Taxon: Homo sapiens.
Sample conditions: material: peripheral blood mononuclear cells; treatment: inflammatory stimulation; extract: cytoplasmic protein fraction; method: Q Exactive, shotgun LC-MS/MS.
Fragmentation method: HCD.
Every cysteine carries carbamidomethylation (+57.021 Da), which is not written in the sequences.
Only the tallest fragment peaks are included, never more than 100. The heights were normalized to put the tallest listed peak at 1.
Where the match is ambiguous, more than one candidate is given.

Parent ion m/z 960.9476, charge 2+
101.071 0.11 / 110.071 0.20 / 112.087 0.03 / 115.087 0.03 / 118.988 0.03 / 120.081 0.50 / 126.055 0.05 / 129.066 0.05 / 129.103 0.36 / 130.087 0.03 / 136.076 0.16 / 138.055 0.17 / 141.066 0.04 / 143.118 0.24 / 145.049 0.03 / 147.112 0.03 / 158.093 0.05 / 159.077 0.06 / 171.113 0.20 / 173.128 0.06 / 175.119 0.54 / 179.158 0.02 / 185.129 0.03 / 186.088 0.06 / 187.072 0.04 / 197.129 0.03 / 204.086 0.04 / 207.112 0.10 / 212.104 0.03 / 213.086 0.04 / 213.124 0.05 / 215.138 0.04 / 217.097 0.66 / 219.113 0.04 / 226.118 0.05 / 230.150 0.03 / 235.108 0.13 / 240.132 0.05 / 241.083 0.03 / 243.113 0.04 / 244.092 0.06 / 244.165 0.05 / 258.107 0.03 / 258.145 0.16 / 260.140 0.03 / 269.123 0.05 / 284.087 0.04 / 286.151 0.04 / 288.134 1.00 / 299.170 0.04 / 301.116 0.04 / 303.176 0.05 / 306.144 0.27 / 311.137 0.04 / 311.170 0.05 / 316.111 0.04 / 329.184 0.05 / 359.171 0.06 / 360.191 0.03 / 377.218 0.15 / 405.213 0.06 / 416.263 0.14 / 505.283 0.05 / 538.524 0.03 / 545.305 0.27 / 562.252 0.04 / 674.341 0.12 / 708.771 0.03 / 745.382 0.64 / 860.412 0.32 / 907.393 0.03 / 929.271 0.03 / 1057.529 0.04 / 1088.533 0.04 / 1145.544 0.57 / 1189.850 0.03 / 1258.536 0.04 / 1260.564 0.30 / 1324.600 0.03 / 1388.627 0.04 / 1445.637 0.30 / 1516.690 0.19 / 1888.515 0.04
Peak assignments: 288.134 [b3-H2O], 217.097 [b2-H2O], 745.382 [y6], 1145.544 [y10], 175.119 [y1], 120.081 [Imm-F], 860.412 [y7], 1445.637 [y13], 1260.564 [y11], 306.144 [b3], 545.305 [y4], 143.118 [int(AV-CO)], 171.113 [int(AV)], 1516.690 [y14], 258.145 [int(SAV)], 377.218 [a4], 416.263 [y3], 235.108 [b2], 674.341 [y5], 101.071 [Imm-Q], 207.112 [a2], 186.088 [int(GQ)], 405.213 [b4], 244.092 [int(QD)], 159.077 [int(SA)], 303.176 [y2], 158.093 [y1-NH3], 240.132 [int(SAV-H2O)], 329.184 [int(SAVA)], 129.066 [int(AG)], 187.072 [int(GE)], 286.151 [y2-NH3], 299.170 [int(AVAG)], 1088.533 [y9], 301.116 [int(GQD)], 1388.627 [y12], 141.066 [int(SA-H2O)], 316.111 [int(DAE)], 112.087 [Imm-R-NH3]
Proposed peptide: FSAVAGQDGEVDAEELQR
Probability: 0.99
Modified residues: none | Precursor mass error: -2.8 ppm | Explained intensity: 76% | Order not fixed by the main ion series: F1-S2, E10-V11